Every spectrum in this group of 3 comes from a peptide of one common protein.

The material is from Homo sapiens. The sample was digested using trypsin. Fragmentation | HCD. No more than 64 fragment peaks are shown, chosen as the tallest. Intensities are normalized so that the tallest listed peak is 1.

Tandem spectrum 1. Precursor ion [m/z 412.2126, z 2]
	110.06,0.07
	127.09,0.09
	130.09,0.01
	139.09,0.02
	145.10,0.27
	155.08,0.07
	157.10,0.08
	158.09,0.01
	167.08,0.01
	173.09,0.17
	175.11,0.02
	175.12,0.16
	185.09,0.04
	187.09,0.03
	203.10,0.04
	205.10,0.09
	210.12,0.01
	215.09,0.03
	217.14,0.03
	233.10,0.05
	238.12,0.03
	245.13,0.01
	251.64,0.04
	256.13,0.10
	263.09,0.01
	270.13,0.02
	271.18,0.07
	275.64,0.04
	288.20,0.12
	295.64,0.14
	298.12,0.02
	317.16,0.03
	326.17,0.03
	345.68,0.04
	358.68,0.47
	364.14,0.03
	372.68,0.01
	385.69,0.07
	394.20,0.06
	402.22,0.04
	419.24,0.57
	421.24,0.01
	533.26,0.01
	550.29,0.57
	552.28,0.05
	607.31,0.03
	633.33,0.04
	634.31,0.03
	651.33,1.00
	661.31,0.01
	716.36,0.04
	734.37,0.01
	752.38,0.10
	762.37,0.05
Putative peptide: ATTMMIR (0.99)
Assignments: 651.33 = y5, 550.29 = y4, 419.24 = y3, 145.10 = a2, 173.09 = b2, 175.12 = y1, 288.20 = y2, 256.13 = b3-H2O, 752.38 = y6, 205.10 = internal TM-CO, 155.08 = b2-H2O, 271.18 = y2-NH3, 233.10 = internal TM, 402.22 = y3-NH3, 633.33 = y5-H2O, 275.64 = y4^2, 203.10 = internal TT, 185.09 = internal TT-H2O, 364.14 = internal TMM, 215.09 = internal TM-H2O, 634.31 = y5-NH3, 326.17 = y5^2, 317.16 = y5-H2O^2, 217.14 = internal MI-CO, 175.11 = internal TT-CO, 734.37 = y6-H2O, 158.09 = y1-NH3, 533.26 = y4-NH3, 263.09 = internal MM, 245.13 = internal MI

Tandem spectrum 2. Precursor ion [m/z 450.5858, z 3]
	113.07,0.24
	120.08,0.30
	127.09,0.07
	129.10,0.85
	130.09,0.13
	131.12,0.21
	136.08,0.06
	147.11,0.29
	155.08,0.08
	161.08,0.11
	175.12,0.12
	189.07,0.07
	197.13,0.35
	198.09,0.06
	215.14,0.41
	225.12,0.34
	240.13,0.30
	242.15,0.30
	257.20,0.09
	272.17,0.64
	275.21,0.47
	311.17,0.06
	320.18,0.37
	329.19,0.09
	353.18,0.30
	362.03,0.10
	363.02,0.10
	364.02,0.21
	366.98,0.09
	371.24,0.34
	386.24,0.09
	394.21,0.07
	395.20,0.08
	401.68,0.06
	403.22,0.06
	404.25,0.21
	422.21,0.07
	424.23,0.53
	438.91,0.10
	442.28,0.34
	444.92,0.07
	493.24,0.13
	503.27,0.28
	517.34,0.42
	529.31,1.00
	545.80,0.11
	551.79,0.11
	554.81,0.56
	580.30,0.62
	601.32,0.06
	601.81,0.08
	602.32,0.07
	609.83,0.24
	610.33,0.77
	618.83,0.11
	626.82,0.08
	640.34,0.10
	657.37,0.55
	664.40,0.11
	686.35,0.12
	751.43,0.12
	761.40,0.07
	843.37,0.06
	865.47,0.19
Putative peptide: LQDKNSFLEKK (0.99)
Assignments: 129.10 = y1-H2O, 610.33 = y10-NH3^2, 554.81 = y9^2, 275.21 = y2, 517.34 = y4, 225.12 = b2-NH3, 120.08 = immonium F, 242.15 = b2, 147.11 = y1, 609.83 = y10-H2O^2, 404.25 = y3, 865.47 = y7, 130.09 = y1-NH3, 686.35 = b6, 618.83 = y10^2, 545.80 = y9-H2O^2, 664.40 = y5, 257.20 = y2-H2O, 386.24 = y3-H2O, 444.92 = prec-NH3^3, 602.32 = b10^2

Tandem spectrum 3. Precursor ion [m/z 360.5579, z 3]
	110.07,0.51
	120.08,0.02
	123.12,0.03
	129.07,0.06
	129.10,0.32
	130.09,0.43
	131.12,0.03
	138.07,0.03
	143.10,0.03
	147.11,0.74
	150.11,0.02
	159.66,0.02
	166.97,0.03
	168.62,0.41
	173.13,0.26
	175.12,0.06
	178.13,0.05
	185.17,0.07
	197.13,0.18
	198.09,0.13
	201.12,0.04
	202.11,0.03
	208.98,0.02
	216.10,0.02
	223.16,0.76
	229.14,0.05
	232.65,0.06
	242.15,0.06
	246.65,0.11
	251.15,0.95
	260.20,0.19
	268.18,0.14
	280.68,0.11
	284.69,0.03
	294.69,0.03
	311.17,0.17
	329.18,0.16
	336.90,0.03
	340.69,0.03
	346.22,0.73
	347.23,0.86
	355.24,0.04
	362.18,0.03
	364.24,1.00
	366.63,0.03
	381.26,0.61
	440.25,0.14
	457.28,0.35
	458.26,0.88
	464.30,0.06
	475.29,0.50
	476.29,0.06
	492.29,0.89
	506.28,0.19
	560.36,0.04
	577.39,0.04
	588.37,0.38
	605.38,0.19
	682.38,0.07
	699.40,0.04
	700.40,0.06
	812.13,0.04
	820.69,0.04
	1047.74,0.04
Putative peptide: HIIQLQSIK (0.99)
Assignments: 364.24 = b3, 251.15 = b2, 492.29 = b4, 458.26 = y4-NH3, 347.23 = y3, 223.16 = a2, 147.11 = y1, 346.22 = b3-H2O, 110.07 = immonium H, 475.29 = y4, 130.09 = y1-NH3, 588.37 = y5, 457.28 = y4-H2O, 129.10 = y1-H2O, 173.13 = internal SI-CO, 605.38 = b5, 260.20 = y2, 311.17 = internal LQS-H2O, 329.18 = internal LQS, 198.09 = internal QS-H2O, 246.65 = b4^2, 242.15 = internal IQ, 464.30 = a4, 229.14 = y4-H2O^2, 577.39 = a5, 699.40 = y6-NH3, 355.24 = internal IIQ, 201.12 = internal SI, 294.69 = y5^2, 216.10 = internal QS

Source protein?
Angiopoietin-2 (ANGPT2, O15123).

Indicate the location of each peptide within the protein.
LQDKNSFLEKK (184-194), HIIQLQSIK (202-210), ATTMMIR (486-492).

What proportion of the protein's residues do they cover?
27 of 496 residues (5%).